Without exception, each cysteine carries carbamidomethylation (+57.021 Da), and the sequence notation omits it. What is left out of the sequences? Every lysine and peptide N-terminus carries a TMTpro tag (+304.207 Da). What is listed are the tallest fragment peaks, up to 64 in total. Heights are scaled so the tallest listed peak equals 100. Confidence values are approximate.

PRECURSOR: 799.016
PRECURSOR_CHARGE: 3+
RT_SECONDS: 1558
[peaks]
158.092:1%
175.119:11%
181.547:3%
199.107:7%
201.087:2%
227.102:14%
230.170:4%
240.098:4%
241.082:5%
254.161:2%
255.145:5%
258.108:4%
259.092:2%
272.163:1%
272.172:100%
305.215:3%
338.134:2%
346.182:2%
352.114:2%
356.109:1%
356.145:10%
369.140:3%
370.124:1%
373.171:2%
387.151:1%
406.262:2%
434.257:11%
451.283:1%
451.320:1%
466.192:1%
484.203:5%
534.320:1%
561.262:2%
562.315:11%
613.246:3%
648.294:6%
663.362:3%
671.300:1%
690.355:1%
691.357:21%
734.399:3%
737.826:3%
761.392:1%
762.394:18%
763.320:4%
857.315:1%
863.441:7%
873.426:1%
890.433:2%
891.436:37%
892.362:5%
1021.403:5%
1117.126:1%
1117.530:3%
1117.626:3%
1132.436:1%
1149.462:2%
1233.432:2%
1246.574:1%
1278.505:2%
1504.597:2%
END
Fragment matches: 175.119 (y1), 272.172 (y2), 561.262 (y5), 648.294 (y6), 763.320 (y7), 892.362 (y8), 1021.403 (y9), 1149.462 (y10), 1278.505 (y11), 1504.597 (y13), 434.257 (b1), 562.315 (b2), 691.357 (b3), 762.394 (b4), 891.436 (b5), 1117.530 (b7), 1246.574 (b8), 158.092 (y1-NH3), 254.161 (y2-H2O), 255.145 (y2-NH3), 1132.436 (y10-NH3), 873.426 (b5-H2O), 406.262 (a1), 534.320 (a2), 663.362 (a3), 734.399 (a4), 863.441 (a5), 199.107 (internal EP-CO), 201.087 (internal EA), 227.102 (internal EP), 240.098 (internal QE-H2O), 241.082 (internal EE-H2O), 258.108 (internal QE), 259.092 (internal EE), 338.134 (internal EPE-H2O), 356.145 (internal EPE), 369.140 (internal EEQ-H2O), 387.151 (internal EEQ), 484.203 (internal PEEQ), 613.246 (internal PEEQE), 305.215 (whole tag)
Peptide candidates:
- EQEAEPEEQEEDSSSDPR - 99%
Chemical formula: C89[13C]7H148N24[15N]2O45
Monoisotopic mass: 2394.0267 Da
Explained intensity: 90%
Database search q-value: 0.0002
Taxon: Mus musculus

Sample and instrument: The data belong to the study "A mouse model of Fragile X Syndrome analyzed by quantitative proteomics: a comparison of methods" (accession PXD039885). Origin (species): Mus musculus. The sample: material: cerebellum; tmt mix: wild type and Fmr1 knockout. The peptides result from digestion with trypsin. Peptides were fragmented with HCD and the spectra were recorded on Orbitrap Eclipse.